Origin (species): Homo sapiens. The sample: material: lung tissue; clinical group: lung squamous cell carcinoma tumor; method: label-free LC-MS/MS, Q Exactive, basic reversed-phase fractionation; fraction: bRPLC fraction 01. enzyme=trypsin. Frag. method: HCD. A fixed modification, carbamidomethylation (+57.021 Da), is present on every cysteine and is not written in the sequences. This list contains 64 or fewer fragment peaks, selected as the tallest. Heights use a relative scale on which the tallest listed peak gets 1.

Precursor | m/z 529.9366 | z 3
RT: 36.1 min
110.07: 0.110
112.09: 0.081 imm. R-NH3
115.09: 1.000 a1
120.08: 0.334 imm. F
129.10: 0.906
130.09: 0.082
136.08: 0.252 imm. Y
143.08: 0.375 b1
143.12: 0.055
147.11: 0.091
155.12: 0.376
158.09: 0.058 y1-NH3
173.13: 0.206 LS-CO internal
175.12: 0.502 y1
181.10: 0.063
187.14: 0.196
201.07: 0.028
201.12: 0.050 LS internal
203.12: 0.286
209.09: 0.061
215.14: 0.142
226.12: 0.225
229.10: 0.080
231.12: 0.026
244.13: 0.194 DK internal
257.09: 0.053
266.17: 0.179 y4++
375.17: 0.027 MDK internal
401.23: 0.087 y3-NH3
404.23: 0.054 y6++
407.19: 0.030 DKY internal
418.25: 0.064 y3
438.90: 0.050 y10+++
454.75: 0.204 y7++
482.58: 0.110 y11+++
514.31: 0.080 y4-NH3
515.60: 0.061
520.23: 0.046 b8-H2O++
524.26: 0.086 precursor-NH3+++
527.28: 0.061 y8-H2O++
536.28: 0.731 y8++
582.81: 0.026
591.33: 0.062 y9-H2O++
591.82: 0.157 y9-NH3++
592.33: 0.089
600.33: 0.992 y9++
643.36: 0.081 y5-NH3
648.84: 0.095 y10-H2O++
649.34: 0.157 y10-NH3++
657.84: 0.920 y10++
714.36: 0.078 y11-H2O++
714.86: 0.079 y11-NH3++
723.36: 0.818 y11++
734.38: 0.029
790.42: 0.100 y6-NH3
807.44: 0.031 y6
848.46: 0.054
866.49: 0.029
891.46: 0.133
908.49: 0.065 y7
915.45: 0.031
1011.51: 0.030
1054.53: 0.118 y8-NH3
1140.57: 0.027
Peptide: [Carbamyl]-VMDKYTFELSRR
Posterior probability: 99%
Alternatives: none in contention
Modifications: carbamylation on the N-terminus; Molecular formula: C69H110N20O21S; Calculated mass: 1586.7875 Da; Error: +0.3 ppm; Cleavages seen: 9 of 11; Organism: Homo sapiens; Observed mass: 1586.788 Da